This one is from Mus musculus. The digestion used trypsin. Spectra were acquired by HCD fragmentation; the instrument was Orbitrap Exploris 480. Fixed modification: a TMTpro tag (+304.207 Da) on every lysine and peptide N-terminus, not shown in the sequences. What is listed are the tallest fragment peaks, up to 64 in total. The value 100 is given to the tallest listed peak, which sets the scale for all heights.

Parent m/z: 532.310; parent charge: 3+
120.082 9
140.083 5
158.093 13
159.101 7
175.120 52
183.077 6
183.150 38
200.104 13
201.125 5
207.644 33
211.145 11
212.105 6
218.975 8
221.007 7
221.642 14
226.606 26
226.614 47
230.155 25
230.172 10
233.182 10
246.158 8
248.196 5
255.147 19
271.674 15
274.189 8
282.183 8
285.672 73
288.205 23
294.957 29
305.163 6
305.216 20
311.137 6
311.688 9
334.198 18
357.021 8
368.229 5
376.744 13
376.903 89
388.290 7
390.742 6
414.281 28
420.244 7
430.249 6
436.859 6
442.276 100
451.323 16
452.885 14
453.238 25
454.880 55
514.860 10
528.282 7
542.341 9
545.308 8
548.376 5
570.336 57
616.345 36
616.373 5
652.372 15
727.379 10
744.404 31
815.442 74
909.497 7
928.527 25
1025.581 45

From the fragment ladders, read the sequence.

The precursor at m/z 532.310, charge 3+, has a neutral mass of 1593.908 Da.

In the y series, reading runs from the C-terminus and begins at water plus a proton (19.018):
y1 175.120: +156.102 = R
y2 288.205: +113.085 = L/I
y4 545.308: +257.103 = possibly A + W, or E + Q
y5 616.345: +71.037 = A
y6 744.404: +128.059 = Q
y7 815.442: +71.038 = A
y8 928.527: +113.085 = L/I
y9 1025.581: +97.054 = P
From the last y ion up to MH+: 569.33 = possibly H + Q, after taking off the terminal +304.21

b-ion ladder, read starting at the N-terminus, from a single proton (1.007):
b1 442.276: +441.269 = H with the terminal +304.21
b2 570.336: +128.060 = Q

So far the sequence reads HQPLAQA<257.103>LR, with masses in place of the unread parts. Leu and Ile weigh the same, so both are written L.

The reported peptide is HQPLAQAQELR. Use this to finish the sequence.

The gap of 257.103 is QE, calculated 257.101.
Its calculated mass is 1593.891 Da, and the precursor gives 1593.908.

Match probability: 0.99
Identified fragments: 158.09 -> y1-17 | 175.12 -> y1 | 183.15 -> internal PL-28 | 200.10 -> internal AQ | 211.15 -> internal PL | 221.64 -> b1^2 | 282.18 -> internal PLA | 285.67 -> b2^2 | 288.21 -> y2 | 305.22 -> tag ion | 334.20 -> b3^2 | 390.74 -> b4^2 | 414.28 -> a1 | 442.28 -> b1 | 528.28 -> y4-17 | 542.34 -> a2 | 545.31 -> y4 | 570.34 -> b2 | 616.35 -> y5 | 727.38 -> y6-17 | 744.40 -> y6 | 815.44 -> y7 | 928.53 -> y8 | 1025.58 -> y9